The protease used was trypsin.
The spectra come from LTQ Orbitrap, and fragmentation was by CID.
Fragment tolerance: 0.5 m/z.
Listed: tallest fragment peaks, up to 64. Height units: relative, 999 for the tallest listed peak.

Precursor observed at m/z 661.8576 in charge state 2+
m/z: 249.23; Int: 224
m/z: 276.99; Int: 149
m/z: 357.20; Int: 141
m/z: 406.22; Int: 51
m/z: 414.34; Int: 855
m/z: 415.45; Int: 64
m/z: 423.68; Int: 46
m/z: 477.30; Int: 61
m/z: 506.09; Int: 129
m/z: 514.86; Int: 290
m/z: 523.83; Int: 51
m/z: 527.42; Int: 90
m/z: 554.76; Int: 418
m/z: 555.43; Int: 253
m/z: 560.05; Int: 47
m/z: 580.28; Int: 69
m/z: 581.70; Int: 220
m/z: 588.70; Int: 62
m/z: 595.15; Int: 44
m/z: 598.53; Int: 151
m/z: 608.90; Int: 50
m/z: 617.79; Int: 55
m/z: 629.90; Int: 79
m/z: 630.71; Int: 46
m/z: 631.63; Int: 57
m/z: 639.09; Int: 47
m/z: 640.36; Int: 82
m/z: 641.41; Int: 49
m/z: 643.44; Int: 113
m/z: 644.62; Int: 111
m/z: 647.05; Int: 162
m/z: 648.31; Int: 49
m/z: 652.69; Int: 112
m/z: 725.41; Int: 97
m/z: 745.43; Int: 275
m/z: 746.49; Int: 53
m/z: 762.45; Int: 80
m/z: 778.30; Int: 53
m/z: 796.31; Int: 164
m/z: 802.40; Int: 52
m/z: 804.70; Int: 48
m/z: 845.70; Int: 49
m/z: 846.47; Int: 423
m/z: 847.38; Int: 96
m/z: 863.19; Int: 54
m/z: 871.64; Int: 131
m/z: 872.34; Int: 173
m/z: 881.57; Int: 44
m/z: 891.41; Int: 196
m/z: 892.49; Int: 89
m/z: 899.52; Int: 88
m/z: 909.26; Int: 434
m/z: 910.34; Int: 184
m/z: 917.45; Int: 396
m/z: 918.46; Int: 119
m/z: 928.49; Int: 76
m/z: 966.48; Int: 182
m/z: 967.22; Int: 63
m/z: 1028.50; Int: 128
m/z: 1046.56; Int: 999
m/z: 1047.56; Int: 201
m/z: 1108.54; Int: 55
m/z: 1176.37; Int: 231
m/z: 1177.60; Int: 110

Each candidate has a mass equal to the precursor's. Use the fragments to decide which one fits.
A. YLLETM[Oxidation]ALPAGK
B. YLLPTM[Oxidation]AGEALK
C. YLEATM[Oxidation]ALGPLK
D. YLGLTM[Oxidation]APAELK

C
Number of matched b and y ions: 6 for A, 7 for B, 19 for C and 6 for D.

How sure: 99%
Interpreted peaks: a2 = 249.23 | b2 = 276.99 | y3 = 357.20 | b3 = 406.22 | y4 = 414.34 | y4 M+1 = 415.45 | y8(2+) = 423.68 | b4 = 477.30 | y10-H2O(2+) = 514.86 | y10(2+) = 523.83 | y5 = 527.42 | p-H2O(2+) = 652.69 | b6 = 725.41 | y7 = 745.43 | y7 M+1 = 746.49 | b7-H2O = 778.30 | b7 = 796.31 | y8 = 846.47 | y8 M+1 = 847.38 | b8-H2O = 891.41 | b8-H2O M+1 = 892.49 | y9-H2O = 899.52 | b8 = 909.26 | b8 M+1 = 910.34 | y9 = 917.45 | y9 M+1 = 918.46 | b9 = 966.48 | y10-H2O = 1028.50 | y10 = 1046.56 | y10 M+1 = 1047.56